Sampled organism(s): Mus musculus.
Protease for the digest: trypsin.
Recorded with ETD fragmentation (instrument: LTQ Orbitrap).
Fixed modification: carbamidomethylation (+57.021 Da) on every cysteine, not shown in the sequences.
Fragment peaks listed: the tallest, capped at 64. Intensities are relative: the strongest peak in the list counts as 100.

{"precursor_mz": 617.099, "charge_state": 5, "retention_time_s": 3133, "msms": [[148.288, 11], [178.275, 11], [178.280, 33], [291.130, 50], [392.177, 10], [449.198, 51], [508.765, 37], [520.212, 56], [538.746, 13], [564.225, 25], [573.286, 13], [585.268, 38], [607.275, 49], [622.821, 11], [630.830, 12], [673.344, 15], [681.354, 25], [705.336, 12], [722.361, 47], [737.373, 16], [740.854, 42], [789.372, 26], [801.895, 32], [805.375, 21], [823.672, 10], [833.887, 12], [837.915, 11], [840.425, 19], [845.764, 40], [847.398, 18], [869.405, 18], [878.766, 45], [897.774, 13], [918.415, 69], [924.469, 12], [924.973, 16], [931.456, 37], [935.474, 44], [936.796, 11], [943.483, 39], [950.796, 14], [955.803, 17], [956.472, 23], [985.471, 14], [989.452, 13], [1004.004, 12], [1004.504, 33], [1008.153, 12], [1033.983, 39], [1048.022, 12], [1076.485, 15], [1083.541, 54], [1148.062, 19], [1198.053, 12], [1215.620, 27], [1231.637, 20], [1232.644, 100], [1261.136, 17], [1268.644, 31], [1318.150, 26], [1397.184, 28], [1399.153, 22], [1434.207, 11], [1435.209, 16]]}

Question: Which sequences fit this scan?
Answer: ESGTGDKPEASHVPAEGATVENVDQATTRK
Match probability: 99%

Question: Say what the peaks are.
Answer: 508.765: z9++, 573.286: z10++, 622.821: z11++, 673.344: z12++, 737.373: z14++, 801.895: z15++, 935.474: z18++, 1004.004: z19++, 722.361: z21+++, 840.425: z24+++, 878.766: z25+++, 897.774: z26+++, 931.456: z27+++, 291.130: c3, 392.177: c4, 449.198: c5, 564.225: c6, 789.372: c8, 918.415: c9, 989.452: c10, 1076.485: c11, 538.746: c11++, 607.275: c12++, 705.336: c14++, 740.854: c15++, 805.375: c16++, 833.887: c17++, 869.405: c18++, 1033.983: c21++, 1198.053: c24++

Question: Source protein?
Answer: AP-4 complex subunit epsilon-1 (Ap4e1, Q80V94), residues 719 to 748.

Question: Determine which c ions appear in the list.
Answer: c3, c4, c5, c6, c8, c9, c10, c11, c12, c14, c15, c16, c17, c18, c21 and c24.